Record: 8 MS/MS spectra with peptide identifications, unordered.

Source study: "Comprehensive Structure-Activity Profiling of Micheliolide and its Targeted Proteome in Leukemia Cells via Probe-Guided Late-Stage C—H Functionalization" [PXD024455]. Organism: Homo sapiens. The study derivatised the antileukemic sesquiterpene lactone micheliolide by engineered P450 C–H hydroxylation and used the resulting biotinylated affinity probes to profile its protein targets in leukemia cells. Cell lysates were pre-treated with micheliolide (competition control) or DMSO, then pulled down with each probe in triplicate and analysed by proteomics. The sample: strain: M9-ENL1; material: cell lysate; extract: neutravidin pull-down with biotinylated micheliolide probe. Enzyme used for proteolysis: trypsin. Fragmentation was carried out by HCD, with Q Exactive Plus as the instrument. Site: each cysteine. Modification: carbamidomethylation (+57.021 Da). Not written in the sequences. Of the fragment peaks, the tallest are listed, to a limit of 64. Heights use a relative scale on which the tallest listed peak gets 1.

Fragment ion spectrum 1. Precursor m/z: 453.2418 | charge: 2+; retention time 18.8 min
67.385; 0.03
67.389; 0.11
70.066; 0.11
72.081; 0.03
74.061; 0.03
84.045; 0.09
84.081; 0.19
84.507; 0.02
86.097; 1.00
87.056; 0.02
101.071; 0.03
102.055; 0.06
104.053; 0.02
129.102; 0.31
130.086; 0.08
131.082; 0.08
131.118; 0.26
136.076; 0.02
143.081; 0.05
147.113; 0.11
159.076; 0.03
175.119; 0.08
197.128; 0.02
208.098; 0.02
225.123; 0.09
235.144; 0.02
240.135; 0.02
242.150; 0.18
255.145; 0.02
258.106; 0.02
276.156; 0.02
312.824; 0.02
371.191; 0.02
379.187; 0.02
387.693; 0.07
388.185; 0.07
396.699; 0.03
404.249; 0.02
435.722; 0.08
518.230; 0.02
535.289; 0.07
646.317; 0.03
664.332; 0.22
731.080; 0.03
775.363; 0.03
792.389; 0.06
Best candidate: LQEMKEK (0.99)
Modifications: none
Mass error: +0.3 ppm
Neutral mass: 904.469 Da
Annotation: 84.045 imm(E-18); 84.081 imm(K-17); 86.097 imm(L/I); 101.071 imm(Q); 102.055 imm(E); 104.053 imm(M); 129.102 y1-18; 130.086 y1-17; 147.113 y1; 225.123 b2-17; 242.150 b2; 258.106 QE internal; 276.156 y2; 371.191 b3; 387.693 y6-18(2+); 388.185 y6-17(2+); 396.699 y6(2+); 404.249 y3; 518.230 EMKE internal; 535.289 y4; 646.317 y5-18; 664.332 y5; 775.363 y6-17; 792.389 y6

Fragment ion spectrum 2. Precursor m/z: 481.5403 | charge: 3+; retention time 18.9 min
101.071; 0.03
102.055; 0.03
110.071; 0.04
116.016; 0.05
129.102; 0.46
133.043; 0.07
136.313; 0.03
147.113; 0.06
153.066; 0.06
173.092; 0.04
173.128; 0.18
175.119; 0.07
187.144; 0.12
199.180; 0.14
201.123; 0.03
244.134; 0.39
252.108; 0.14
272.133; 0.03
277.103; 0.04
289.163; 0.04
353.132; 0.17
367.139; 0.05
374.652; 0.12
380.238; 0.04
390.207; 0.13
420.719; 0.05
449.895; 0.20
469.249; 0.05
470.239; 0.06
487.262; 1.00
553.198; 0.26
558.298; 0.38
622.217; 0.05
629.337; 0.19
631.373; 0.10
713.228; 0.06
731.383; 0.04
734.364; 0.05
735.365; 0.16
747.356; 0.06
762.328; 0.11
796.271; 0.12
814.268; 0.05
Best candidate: NHDGECTAAPTNR (0.99)
Modifications: only the fixed ones
Mass error: -0.9 ppm
Protein's organism: Homo sapiens
Neutral mass: 1441.599 Da
Annotation: 102.055 imm(E); 110.071 imm(H); 133.043 imm(C(cam)); 173.092 TA internal; 175.119 y1; 244.134 y4(2+); 252.108 b2; 272.133 y2-17; 277.103 b5(2+); 289.163 y2; 367.139 b3; 390.207 y3; 469.249 y4-18; 470.239 y4-17; 487.262 y4; 553.198 b5; 558.298 y5; 629.337 y6; 713.228 b6; 796.271 b7-18

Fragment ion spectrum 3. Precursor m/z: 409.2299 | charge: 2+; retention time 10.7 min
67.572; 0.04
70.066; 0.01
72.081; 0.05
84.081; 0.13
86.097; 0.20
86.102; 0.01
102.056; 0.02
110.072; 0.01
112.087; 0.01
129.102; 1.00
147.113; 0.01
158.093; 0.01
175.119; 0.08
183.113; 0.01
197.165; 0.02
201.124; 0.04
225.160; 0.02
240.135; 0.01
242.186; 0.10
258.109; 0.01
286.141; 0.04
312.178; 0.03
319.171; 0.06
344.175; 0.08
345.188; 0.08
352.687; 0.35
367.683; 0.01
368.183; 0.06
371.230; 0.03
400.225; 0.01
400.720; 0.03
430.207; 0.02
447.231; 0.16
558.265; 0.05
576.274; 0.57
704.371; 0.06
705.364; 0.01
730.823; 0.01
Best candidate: LKEQGSR (0.99)
Modifications: none
Mass error: -0.1 ppm
Neutral mass: 816.445 Da
Annotation: 84.081 imm(K-17); 86.097 imm(L/I); 102.056 imm(E); 112.087 imm(R-17); 158.093 y1-17; 175.119 y1; 225.160 b2-17; 242.186 b2; 258.109 EQ internal; 319.171 y3; 344.175 y6-17(2+); 352.687 y6(2+); 371.230 b3; 400.225 precursor-18(2+); 400.720 precursor-17(2+); 430.207 y4-17; 447.231 y4; 558.265 y5-18; 576.274 y5; 704.371 y6

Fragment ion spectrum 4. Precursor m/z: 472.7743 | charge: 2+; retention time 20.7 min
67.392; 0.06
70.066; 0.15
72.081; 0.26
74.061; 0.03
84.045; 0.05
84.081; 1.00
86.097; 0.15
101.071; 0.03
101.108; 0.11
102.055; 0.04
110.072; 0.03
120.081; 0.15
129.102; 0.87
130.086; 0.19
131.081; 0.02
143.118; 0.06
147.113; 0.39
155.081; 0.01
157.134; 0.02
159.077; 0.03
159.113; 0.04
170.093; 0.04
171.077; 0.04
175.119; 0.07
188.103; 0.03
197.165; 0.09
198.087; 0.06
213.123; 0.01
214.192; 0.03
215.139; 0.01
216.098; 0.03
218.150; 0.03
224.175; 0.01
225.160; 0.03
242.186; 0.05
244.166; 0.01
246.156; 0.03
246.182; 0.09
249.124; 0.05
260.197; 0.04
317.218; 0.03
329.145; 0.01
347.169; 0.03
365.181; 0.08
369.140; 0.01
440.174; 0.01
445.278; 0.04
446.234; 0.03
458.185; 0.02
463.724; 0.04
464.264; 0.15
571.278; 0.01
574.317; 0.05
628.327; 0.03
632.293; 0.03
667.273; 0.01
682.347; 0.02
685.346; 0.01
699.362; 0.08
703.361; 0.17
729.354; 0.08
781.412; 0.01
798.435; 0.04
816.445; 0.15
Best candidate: KLEEGAAVK (0.99)
Modifications: none
Mass error: +0.2 ppm
Protein's organism: Homo sapiens
Neutral mass: 943.534 Da
Annotation: 72.081 imm(V); 84.045 imm(E-18); 84.081 imm(K-17); 86.097 imm(L/I); 101.108 a1; 102.055 imm(E); 129.102 y1-18; 130.086 y1-17; 147.113 y1; 214.192 a2; 224.175 b2-18; 225.160 b2-17; 242.186 b2; 246.182 y2; 317.218 y3; 329.145 EGAA internal; 445.278 y5; 464.264 precursor-17(2+); 574.317 y6; 628.327 b6; 682.347 b7-17; 685.346 y7-18; 699.362 b7; 703.361 y7; 781.412 b8-17; 798.435 b8; 816.445 y8

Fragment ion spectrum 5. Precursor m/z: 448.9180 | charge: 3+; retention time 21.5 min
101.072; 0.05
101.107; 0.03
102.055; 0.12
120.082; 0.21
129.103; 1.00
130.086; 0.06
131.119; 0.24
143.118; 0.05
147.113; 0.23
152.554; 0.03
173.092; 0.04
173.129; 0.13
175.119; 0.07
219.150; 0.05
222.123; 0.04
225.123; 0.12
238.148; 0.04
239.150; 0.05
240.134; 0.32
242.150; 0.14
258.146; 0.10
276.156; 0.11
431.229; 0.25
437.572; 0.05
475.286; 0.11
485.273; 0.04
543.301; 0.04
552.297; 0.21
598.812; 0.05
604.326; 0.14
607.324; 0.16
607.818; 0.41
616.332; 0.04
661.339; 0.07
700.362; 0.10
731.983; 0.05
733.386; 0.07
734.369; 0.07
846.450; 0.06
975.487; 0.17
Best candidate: IQKELEEAKEK (0.99)
Modifications: none
Mass error: +1.9 ppm
Protein's organism: Homo sapiens
Neutral mass: 1343.732 Da
Annotation: 101.072 imm(Q); 101.107 imm(K); 102.055 imm(E); 129.103 y1-18; 130.086 y1-17; 147.113 y1; 225.123 b2-17; 238.148 y4(2+); 242.150 b2; 258.146 y2-18; 276.156 y2; 475.286 y4; 543.301 y9-18(2+); 552.297 y9(2+); 604.326 y5; 607.324 y10-18(2+); 607.818 y10-17(2+); 616.332 y10(2+); 733.386 y6; 846.450 y7; 975.487 y8

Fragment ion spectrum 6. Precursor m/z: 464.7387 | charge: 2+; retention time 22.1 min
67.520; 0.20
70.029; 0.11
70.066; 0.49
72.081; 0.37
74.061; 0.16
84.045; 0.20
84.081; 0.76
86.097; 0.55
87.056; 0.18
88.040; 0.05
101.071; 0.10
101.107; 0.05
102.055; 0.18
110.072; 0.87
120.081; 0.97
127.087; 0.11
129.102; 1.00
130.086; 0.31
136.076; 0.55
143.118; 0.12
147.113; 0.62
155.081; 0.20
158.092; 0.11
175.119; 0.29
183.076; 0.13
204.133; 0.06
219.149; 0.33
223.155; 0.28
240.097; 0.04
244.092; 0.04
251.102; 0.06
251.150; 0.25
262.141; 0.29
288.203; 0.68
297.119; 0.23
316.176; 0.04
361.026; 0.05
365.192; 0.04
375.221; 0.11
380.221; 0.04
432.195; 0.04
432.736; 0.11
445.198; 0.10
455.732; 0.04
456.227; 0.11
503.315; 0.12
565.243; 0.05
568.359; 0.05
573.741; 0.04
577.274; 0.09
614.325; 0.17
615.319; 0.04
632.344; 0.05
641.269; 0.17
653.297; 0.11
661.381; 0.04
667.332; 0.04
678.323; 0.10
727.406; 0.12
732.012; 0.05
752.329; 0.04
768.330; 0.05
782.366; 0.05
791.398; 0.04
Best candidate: (pyro)-QANEKLDK (0.99)
Modifications: cyclisation to pyroglutamate on the N-terminus
Mass error: -3.6 ppm
Protein's organism: Homo sapiens
Neutral mass: 927.463 Da
Annotation: 84.045 a1; 84.081 imm(K-17); 86.097 imm(L/I); 87.056 imm(N); 88.040 imm(D); 101.071 imm(Q); 101.107 imm(K); 102.055 imm(E); 129.102 y1-18; 130.086 y1-17; 147.113 y1; 155.081 a2; 183.076 b2; 262.141 y2; 297.119 b3; 365.192 y6-17(2+); 375.221 y3; 455.732 precursor-18(2+); 456.227 precursor-17(2+); 503.315 y4; 667.332 b6; 782.366 b7

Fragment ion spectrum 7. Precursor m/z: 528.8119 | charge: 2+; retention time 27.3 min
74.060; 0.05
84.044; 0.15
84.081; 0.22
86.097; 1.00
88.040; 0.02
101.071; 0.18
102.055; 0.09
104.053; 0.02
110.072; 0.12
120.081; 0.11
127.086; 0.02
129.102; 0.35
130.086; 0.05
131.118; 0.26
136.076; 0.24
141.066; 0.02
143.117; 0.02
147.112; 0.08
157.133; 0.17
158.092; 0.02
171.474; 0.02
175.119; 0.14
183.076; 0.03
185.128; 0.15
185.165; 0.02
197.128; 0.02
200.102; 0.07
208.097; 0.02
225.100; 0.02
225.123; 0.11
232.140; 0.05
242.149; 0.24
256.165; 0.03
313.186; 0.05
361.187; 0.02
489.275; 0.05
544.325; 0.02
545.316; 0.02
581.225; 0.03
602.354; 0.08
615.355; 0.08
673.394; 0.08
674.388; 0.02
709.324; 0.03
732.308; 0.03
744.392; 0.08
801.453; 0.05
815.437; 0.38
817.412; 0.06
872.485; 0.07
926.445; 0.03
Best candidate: ALAQALKEGR (0.99)
Modifications: none
Mass error: +0.5 ppm
Neutral mass: 1055.609 Da
Annotation: 84.044 imm(E-18); 84.081 imm(K-17); 86.097 imm(L/I); 101.071 imm(Q); 102.055 imm(E); 157.133 a2; 158.092 y1-17; 175.119 y1; 185.128 b2; 232.140 y2; 256.165 b3; 313.186 LAQ internal; 361.187 y3; 489.275 y4; 602.354 y5; 673.394 y6; 801.453 y7; 872.485 y8

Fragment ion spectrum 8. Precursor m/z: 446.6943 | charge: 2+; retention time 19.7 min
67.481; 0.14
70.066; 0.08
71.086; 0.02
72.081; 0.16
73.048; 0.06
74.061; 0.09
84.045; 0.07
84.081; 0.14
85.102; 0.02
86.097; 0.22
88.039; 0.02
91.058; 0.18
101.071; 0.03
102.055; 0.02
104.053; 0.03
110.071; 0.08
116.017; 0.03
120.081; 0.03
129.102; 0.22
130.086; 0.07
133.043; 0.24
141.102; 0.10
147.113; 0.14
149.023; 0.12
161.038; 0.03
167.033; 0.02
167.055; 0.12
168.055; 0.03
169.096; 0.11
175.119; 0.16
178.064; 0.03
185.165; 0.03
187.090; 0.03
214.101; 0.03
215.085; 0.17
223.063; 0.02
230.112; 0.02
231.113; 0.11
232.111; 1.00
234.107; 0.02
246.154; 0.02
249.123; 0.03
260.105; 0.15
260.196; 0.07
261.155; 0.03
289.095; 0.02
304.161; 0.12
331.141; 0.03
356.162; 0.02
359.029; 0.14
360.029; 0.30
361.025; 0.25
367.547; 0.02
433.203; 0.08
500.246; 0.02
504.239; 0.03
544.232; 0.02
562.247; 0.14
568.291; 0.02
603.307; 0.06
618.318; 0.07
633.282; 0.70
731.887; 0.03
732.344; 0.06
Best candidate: CVAEEER (0.99)
Modifications: only the fixed ones
Mass error: -1.8 ppm
Protein's organism: Homo sapiens
Neutral mass: 891.374 Da
Annotation: 72.081 imm(V); 84.045 imm(E-18); 102.055 imm(E); 133.043 a1; 175.119 y1; 232.111 a2; 260.105 b2; 304.161 y2; 331.141 b3; 433.203 y3; 544.232 y4-18; 562.247 y4; 633.282 y5; 732.344 y6